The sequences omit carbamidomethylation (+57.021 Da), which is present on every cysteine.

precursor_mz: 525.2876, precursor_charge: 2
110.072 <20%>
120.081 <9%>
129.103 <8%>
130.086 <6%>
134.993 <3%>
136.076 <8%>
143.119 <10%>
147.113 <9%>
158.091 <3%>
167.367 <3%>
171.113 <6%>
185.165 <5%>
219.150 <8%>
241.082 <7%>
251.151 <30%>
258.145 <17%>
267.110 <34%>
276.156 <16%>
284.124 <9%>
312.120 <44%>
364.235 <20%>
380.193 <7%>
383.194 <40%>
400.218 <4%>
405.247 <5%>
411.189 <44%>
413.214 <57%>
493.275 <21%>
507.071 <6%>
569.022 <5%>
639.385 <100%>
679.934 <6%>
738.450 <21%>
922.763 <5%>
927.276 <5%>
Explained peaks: 110.07 imm(H), 129.10 y1-H2O, 130.09 y1-NH3, 143.12 int AV-CO, 147.11 y1, 171.11 int AV, 241.08 b2, 251.15 int LH, 258.15 y2-H2O, 267.11 int HE, 276.16 y2, 284.12 a3, 312.12 b3, 364.24 int LLH, 380.19 int LHE, 383.19 a4, 405.25 y7++, 411.19 b4, 413.21 y3, 493.28 int LLHE, 639.39 y5, 738.45 y6
Assignment: [-17.0265]-QEAVLLHEK (confident)
Modified residues: cyclisation to pyroglutamate on the N-terminus
Mass error: +5.1 ppm
Intensity explained: 89%
Bonds covered: 6 of 8
Protein: Intraflagellar transport protein 74 homolog (IFT74, Q96LB3)
Residues whose order the peaks leave open: Q1-E2

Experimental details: The material is from Homo sapiens. Digest: trypsin. The fragments were produced by HCD.